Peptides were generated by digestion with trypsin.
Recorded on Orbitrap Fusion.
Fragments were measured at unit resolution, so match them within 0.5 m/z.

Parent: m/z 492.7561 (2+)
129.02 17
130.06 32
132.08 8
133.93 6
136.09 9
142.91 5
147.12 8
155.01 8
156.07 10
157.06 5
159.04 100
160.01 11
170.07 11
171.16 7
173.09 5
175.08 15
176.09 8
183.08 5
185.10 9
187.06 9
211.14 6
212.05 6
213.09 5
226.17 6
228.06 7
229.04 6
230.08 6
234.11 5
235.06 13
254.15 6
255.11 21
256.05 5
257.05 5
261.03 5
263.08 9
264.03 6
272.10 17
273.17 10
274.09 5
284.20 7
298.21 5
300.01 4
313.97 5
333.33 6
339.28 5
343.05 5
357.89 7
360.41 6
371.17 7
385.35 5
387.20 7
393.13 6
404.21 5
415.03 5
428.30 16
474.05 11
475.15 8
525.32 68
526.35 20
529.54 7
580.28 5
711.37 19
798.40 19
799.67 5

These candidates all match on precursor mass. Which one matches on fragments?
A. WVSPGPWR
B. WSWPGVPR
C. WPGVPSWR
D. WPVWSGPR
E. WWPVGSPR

Answer: B

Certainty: confident
Ion assignments:
y1	175.08
y2-H2O	254.15
y2-NH3	255.11
y5²⁺	263.08
y2	272.10
y3	371.17
y4	428.30
y5	525.32
y5 isotope	526.35
y6	711.37
y7	798.40